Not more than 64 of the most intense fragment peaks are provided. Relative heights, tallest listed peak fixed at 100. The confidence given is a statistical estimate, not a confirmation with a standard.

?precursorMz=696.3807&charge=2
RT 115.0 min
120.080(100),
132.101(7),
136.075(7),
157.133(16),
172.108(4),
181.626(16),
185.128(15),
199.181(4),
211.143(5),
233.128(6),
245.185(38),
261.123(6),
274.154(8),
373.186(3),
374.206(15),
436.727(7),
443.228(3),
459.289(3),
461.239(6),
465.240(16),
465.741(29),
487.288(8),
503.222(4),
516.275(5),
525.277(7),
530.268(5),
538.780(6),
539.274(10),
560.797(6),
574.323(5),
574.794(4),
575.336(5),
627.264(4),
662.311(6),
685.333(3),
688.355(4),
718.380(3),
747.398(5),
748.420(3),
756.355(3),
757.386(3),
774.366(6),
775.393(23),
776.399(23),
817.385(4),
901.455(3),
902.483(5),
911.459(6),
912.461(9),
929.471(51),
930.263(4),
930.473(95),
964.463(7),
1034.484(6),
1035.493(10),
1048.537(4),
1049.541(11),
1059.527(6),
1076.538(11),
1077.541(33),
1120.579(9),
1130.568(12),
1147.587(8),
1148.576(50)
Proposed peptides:
1. LPYLSSGGPGFALL [very strong, 99%]
Modified residues: none
Molecular formula: C67H102N14O18
Precursor mass error: -2.0 ppm
Explained intensity: 38%
Bond coverage: 10 of 13
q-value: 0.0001
Neutral mass: 1390.747 Da
Identified fragments: 120.080 imm. F | 132.101 y_1 | 136.075 imm. Y | 211.143 b_2 | 245.185 y_2 | 373.186 internal PGFA | 374.206 b_3 | 461.239 internal PYLS | 487.288 b_4 | 574.323 b_5 | 718.380 b_7 | 747.398 a_8 | 757.386 b_8-H2O | 775.393 b_8 | 911.459 b_10-H2O | 929.471 b_10 | 1048.537 a_11 | 1076.538 b_11 | 1147.587 b_12

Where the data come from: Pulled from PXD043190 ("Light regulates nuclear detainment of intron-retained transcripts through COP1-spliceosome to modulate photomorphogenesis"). Source organism: Arabidopsis thaliana. Sample details: genotype: DCS3 overexpression (HA tag); treatment: immunoprecipitation bait DCS3 (HA tag). Peptides were produced with trypsin as the protease. The peptide ions were fragmented by HCD; the mass spectrometer was Orbitrap Fusion.